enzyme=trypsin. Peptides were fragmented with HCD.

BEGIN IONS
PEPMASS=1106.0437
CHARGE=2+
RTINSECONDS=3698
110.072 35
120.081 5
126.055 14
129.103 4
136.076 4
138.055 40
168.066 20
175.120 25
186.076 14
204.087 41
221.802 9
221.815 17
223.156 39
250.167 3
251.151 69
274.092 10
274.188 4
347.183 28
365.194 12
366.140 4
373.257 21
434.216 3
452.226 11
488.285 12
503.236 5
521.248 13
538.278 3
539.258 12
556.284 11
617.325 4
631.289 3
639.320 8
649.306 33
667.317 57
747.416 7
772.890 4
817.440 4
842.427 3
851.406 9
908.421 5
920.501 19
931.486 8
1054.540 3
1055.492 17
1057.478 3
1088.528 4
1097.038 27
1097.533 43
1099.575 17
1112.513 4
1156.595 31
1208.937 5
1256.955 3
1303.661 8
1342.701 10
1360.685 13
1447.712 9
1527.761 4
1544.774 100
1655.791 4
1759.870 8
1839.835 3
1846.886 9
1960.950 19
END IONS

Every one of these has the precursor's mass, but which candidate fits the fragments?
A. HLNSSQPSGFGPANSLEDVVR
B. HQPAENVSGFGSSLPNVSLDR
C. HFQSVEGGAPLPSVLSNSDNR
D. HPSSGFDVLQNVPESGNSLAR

Candidate A, HLNSSQPSGFGPANSLEDVVR. The number of matched b and y ions is 26 for A, 2 for B, 2 for C and 2 for D.

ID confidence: 0.99
Identified fragments: immonium H (110.072), immonium F (120.081), y1 (175.120), a2 (223.156), b2 (251.151), y2 (274.188), b3-18 (347.183), b3 (365.194), y3 (373.257), b4-18 (434.216), b4 (452.226), y4 (488.285), b5-18 (521.248), b5 (539.258), y5 (617.325), a6 (639.320), b6-18 (649.306), b6 (667.317), y15^2 (772.890), y7 (817.440), b8 (851.406), b9 (908.421), y8 (931.486), b10 (1055.492), prec-18^2 (1097.038), prec-17^2 (1097.533), y10 (1099.575), b11 (1112.513), y11 (1156.595), y12 (1303.661), y13 (1360.685), y14 (1447.712), y15-17 (1527.761), y15 (1544.774), y16-17 (1655.791), y17 (1759.870), y18 (1846.886), y19 (1960.950)